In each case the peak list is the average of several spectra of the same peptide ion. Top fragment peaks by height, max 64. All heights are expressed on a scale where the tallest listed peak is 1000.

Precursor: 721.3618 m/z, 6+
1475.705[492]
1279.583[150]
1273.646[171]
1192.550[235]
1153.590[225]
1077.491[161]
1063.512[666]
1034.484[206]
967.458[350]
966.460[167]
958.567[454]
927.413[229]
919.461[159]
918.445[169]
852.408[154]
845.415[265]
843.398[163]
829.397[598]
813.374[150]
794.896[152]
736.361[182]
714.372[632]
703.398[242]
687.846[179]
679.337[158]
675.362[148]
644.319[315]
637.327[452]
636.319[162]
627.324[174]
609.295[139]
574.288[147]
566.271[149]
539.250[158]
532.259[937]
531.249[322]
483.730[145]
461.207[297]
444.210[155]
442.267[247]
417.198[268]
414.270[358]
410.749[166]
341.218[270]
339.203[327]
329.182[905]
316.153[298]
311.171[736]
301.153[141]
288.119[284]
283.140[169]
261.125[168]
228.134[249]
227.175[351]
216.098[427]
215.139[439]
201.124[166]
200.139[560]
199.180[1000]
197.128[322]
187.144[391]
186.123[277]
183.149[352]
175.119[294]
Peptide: AIGYVEYAYAKQN[+0.9840]N[+0.9840]LAYTKLISADGKPVSPTEENFAN[+0.9840]AAK
Match confidence: outside chance
Alternative assignments: AIGYVEYAYAKQN[+0.9840]N[+0.9840]LAYTKLISADGKPVSPTEEN[+0.9840]FANAAK, outside chance
Localization is not certain.
Annotated peaks (top candidate): {"y2-H2O": 200.139, "y2-NH3": 201.124, "y10-H2O^2": 539.250, "b12^2": 679.337, "y7": 736.361, "y19^2": 967.458, "y10-H2O": 1077.491, "b32^3": 1153.590, "y11": 1192.550, "y12": 1279.583, "y14": 1475.705}

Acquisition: Organism(s): Escherichia coli. Ions fragmented via HCD.